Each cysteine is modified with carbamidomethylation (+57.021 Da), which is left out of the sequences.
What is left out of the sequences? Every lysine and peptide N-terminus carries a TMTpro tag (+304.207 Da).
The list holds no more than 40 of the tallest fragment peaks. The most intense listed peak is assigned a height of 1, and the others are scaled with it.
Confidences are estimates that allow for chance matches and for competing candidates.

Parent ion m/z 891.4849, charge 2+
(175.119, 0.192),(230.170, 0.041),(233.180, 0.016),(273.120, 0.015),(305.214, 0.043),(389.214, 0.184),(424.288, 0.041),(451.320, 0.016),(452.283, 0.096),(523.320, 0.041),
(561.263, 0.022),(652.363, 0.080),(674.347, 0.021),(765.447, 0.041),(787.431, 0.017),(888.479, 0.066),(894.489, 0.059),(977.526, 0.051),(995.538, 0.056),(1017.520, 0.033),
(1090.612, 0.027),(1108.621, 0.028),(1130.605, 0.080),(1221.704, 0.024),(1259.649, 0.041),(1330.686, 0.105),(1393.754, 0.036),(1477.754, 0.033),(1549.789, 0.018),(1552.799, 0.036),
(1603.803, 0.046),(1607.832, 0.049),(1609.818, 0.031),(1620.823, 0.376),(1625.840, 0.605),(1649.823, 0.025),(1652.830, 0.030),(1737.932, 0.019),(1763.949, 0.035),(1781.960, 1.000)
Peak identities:
175.119  y1
389.214  y3
561.263  y5
674.347  y6
787.431  y7
888.479  y8
1017.520  y9
1130.605  y10
1259.649  y11
1330.686  y12
452.283  b1
523.320  b2
652.363  b3
765.447  b4
894.489  b5
995.538  b6
1108.621  b7
1221.704  b8
1393.754  b10
273.120  y2-NH3
977.526  b6-H2O
1090.612  b7-H2O
424.288  a1
1781.960  parent
305.214  tag ion
Top hit: FAELETILGDVDR - 0.99
Mods: only the fixed ones; Molecular formula: C73[13C]7H129N17[15N]2O26; Theoretical neutral mass: 1780.9532 Da; Mass error: +1.2 ppm; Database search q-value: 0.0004; Organism: Python bivittatus; Precursor neutral mass: 1780.955 Da; Order not fixed by the main ion series: G9-D10, V11-D12

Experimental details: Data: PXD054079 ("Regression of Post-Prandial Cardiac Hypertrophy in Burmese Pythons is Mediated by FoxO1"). Taxon: Python bivittatus. Sample details: material: heart ventricle tissue; mixed: pooled feeding timepoints (TMT multiplex). Digestion: trypsin. What were the spectra measured on? Q Exactive HF-X. Peaks come from MaxQuant's processed lists, in which most multiply charged fragments are given as 1+.